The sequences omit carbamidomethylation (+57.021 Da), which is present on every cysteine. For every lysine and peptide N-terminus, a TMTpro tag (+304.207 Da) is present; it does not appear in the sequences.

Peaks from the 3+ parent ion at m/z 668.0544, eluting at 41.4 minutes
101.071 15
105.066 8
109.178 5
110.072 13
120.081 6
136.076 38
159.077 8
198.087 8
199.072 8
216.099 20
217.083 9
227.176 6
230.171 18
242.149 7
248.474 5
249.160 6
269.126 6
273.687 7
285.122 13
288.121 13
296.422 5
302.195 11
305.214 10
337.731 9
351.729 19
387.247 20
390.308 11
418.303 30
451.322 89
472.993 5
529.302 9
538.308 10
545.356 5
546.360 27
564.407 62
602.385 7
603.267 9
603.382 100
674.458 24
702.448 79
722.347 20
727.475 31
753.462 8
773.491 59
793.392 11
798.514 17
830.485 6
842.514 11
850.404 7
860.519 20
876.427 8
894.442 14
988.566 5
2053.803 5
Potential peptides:
- LQGVASQSEAYLK (99%)
Calculated mass: 2001.1392 Da
Error: +1.1 ppm
Explained intensity: 71%
Backbone bonds with an ion: 11 of 12
Protein: E3 ubiquitin-protein ligase TTC3 (Ttc3, O88196)
Protein positions: 1640-1652
Taxon: Mus musculus
Order not shown by the fragments: S8-E9
What each peak is: 451.322: y1, 564.407: y2, 727.475: y3, 798.514: y4, 418.303: b1, 546.360: b2, 603.382: b3, 702.448: b4, 773.491: b5, 860.519: b6, 988.566: b7, 842.514: b6-H2O, 390.308: a1, 674.458: a4, 159.077: internal-AS, 198.087: internal-SQ-H2O, 199.072: internal-SE-H2O, 216.099: internal-SQ, 217.083: internal-SE, 288.121: internal-SEA, 101.071: imm(Q), 136.076: imm(Y), 305.214: whole tag

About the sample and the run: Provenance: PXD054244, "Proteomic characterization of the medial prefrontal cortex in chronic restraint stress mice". Sampled organism(s): Mus musculus. Sample details: material: medial prefrontal cortex. The proteins underwent trypsin digestion. Spectra were acquired on Orbitrap Fusion Lumos.